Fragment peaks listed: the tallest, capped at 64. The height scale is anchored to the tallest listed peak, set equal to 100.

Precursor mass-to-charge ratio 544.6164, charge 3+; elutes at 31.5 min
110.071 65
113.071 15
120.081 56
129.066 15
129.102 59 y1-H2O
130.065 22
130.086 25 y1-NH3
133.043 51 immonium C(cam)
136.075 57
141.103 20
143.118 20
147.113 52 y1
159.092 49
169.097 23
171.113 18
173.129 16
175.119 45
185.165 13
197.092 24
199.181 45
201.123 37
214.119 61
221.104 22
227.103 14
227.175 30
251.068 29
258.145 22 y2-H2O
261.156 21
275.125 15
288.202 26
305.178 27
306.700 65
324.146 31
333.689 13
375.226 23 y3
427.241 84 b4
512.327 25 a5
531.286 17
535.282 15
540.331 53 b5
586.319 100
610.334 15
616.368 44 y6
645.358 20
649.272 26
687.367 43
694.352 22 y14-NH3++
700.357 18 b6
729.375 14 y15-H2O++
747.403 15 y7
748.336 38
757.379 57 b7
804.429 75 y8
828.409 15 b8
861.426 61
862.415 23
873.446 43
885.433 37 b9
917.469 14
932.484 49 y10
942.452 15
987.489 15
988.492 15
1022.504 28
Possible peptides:
- RAAQLC(cam)GAGMAAVVEK	0.99
Elemental formula: C67H118N22O21S2
Theoretical neutral mass: 1630.8283 Da
Error: -0.6 ppm
Bond coverage: 9 of 15
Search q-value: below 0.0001
From protein: Hexokinase-1 (Hk1, P17710)
Position in protein: 885-900
Taxon: Mus musculus

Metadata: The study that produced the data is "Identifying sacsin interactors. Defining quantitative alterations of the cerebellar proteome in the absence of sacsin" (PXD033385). The study's record names Homo sapiens and Mus musculus. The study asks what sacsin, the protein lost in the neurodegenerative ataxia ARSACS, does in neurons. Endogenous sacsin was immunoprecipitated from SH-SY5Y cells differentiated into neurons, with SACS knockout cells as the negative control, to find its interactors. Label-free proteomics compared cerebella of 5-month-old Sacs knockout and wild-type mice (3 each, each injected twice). Experimental condition: strain: C57BL/6; material: cerebellum; genotype: Sacs knockout; extract: whole tissue lysate (8 M urea); method: Orbitrap Exploris 480. Protease for the digest: trypsin. Fragmentation by HCD.